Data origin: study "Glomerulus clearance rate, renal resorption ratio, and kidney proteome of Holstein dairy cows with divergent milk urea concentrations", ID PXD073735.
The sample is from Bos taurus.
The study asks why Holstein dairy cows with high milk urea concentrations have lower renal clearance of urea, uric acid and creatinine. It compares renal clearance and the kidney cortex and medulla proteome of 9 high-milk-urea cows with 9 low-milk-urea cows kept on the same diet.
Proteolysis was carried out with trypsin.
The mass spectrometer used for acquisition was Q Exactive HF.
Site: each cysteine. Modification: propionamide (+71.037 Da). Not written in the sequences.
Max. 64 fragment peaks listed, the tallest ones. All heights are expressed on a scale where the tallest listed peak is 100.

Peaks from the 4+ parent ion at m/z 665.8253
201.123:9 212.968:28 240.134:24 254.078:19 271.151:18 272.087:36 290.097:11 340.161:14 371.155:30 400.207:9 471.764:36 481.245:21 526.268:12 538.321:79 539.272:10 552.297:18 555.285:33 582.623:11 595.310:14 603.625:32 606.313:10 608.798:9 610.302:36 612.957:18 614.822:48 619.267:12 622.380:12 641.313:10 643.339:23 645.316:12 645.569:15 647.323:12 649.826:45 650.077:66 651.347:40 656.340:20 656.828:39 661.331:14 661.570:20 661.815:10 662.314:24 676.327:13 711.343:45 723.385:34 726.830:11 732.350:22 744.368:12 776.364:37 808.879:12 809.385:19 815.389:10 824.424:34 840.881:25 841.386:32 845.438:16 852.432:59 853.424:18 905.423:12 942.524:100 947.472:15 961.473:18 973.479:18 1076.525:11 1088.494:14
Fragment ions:
* 271.151 = b2
* 340.161 = int PGNA
* 481.245 = y8(2+)
* 526.268 = y4
* 539.272 = b5
* 555.285 = b10(2+)
* 603.625 = y16(3+)
* 610.302 = b6
* 612.957 = b17(3+)
* 649.826 = p-CH4SO(4+)
* 650.077 = p-CH4SO(4+)+i
* 661.331 = p-H2O(4+)
* 661.570 = p-NH3(4+)
* 661.815 = p-NH3(4+)+i
* 662.314 = y12(2+)
* 711.343 = y6
* 723.385 = b7
* 726.830 = y13(2+)
* 744.368 = y14-CH4SO(2+)
* 776.364 = y14(2+)
* 824.424 = y7
* 840.881 = y15(2+)
* 841.386 = b16-H2O(2+)
* 852.432 = b8
* 961.473 = y8
Proposed peptide: NRPGNALEKEVESM[+15.9949]GAHLNAYSTR
Assignment confidence: 99%
Not ruled out: nothing close
PTMs: oxidation on M14
Molecular formula: C110H178N36O39S
Calculated monoisotopic mass: 2659.2773 Da
Error: -1.9 ppm
Bond coverage: 13 of 23
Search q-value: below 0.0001
Protein: Cytochrome b-c1 complex subunit 1, mitochondrial (UQCRC1, P31800)
Position in protein: 103-126
Taxon: Bos taurus